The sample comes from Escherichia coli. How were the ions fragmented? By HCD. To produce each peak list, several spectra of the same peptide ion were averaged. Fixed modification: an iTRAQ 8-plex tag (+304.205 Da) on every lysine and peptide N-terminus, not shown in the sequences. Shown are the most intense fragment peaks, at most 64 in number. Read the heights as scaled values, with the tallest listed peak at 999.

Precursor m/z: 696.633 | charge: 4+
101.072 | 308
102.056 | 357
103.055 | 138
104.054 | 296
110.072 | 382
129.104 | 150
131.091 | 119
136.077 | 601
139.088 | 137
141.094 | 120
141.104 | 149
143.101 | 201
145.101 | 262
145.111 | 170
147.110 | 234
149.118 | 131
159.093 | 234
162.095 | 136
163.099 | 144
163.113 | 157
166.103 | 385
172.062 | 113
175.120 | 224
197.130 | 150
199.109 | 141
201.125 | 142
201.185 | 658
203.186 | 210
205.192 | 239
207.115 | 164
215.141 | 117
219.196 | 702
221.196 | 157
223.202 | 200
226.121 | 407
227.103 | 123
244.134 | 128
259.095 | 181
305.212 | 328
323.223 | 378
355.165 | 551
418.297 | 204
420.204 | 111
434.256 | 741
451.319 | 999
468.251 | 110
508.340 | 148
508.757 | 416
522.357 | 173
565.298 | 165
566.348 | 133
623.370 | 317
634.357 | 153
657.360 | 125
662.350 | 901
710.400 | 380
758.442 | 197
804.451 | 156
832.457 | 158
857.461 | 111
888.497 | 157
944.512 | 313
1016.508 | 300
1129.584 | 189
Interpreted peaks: {"451.319": "y_1", "566.348": "y_2", "623.370": "y_3", "710.400": "y_4", "857.461": "y_5", "944.512": "y_6", "434.256": "b_1", "662.350": "b_3", "1016.508": "b_6", "1129.584": "b_7", "634.357": "a_3", "226.121": "internal GVS-H2O", "244.134": "internal GVS", "355.165": "internal PQE", "468.251": "internal PQEL", "101.072": "imm. Q", "102.056": "imm. E", "104.054": "imm. M", "305.212": "cleaved tag"}
Plausible peptides:
* EPMPQELIAAGVSLVSFSGDK - very strong, 99%
Modifications: only the fixed ones
Molecular formula: C110[13C]14H203N29[15N]2O38S
Share of listed intensity explained: 42%
Organism: Escherichia coli
Order not fixed by the main ion series: P2-M3, P4-E6, I8-V15